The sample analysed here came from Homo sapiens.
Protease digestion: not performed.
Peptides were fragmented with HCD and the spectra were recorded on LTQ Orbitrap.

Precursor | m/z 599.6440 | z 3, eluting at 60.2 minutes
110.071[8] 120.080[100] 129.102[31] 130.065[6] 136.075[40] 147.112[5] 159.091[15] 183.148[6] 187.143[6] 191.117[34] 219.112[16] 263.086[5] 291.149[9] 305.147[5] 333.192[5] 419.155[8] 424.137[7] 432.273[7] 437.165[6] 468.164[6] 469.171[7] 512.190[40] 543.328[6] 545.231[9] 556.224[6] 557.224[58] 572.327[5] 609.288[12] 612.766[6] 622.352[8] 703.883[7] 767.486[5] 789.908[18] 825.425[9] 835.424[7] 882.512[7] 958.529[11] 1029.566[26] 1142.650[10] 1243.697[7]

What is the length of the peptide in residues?
16 amino acid residues.

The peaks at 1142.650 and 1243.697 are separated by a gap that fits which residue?
The interval measures 101.047 and matches threonine (T), residue mass 101.048.

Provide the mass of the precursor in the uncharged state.
A neutral mass of 1795.910 Da follows from (m/z − 1.00728) × 3.

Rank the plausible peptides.
FAGDYTIANARKLIDE - high, 99%

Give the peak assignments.
Imm-F 120.08; Imm-Y 136.08; a2 191.12; b2 219.11; y2 263.09; int GDYT 437.17; y11²⁺ 622.35; y12²⁺ 703.88; y14²⁺ 789.91; b15²⁺ 825.43; y8 958.53; y9 1029.57; y10 1142.65; y11 1243.70

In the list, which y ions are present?
y2, y8, y9, y10, y11, y12 and y14.

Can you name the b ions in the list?
b2 and b15.

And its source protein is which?
Protein XRP2 (RP2, O75695), residues 241 to 256.

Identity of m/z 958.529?
Ion: y8. m/z: 958.529. Corresponds to the last 8 residues (NARKLIDE), charge 1+.